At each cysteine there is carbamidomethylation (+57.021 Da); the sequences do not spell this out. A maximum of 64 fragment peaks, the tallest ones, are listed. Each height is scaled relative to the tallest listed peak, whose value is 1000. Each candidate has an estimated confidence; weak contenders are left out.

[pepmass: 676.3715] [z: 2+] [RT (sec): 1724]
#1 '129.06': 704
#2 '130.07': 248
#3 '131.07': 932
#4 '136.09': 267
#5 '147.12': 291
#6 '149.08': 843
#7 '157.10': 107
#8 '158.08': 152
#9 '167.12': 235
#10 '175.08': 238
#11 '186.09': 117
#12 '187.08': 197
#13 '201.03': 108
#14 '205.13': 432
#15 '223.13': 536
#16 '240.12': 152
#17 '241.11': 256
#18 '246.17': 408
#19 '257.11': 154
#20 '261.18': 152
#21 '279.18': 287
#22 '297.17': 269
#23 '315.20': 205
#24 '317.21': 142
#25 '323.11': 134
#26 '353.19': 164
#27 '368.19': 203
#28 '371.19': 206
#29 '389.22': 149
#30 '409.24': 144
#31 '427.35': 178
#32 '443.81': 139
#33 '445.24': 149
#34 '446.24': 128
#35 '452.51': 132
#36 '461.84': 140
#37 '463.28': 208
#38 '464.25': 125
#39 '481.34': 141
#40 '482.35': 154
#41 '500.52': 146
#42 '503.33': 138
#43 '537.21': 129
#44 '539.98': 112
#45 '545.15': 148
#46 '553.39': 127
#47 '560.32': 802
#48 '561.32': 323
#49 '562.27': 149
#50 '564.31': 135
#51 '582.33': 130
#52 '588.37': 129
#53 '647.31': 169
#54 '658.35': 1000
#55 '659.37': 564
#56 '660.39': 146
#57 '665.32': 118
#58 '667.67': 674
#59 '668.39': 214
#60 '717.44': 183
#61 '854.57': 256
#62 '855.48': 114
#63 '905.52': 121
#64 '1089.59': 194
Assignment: QQQLHEASLAVK (confident)
PTMs: none
Mass error: +2.1 ppm
Matched intensity: 23%
Bonds covered: 7 of 11
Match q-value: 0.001
From protein: Methyltransferase (Tb11.02.2710, Q385R2)
Residues: 678-689
Organism: Trypanosoma brucei
Observed mass: 1350.728 Da
Stretches of unproven order: Q3-L4, A7-L9
Marked peaks:
  129.06 y(1)-H2O
  147.12 y(1)
  240.12 b(2)-NH3
  246.17 y(2)
  257.11 b(2)
  317.21 y(3)
  368.19 b(3)-NH3
  481.34 b(4)-NH3
  588.37 y(6)
  667.67 p-H2O++
  717.44 y(7)
  854.57 y(8)
  855.48 y(8) 13C
  1089.59 b(10)-NH3

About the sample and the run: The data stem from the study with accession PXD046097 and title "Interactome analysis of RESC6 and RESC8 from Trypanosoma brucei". Biological source: Trypanosoma brucei. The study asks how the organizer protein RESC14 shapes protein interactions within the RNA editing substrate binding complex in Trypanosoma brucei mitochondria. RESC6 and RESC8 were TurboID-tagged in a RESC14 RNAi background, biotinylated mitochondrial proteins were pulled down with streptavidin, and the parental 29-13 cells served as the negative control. Sample details: strain: procyclic form 29-13; material: mitochondrial extract; extract: streptavidin pulldown of biotinylated proteins; genotype: RESC6-TurboID, RESC14 RNAi. The protein sample was treated with trypsin for digestion. Measured on Orbitrap Fusion Lumos (HCD). Fragment m/z values are accurate only to about 0.5.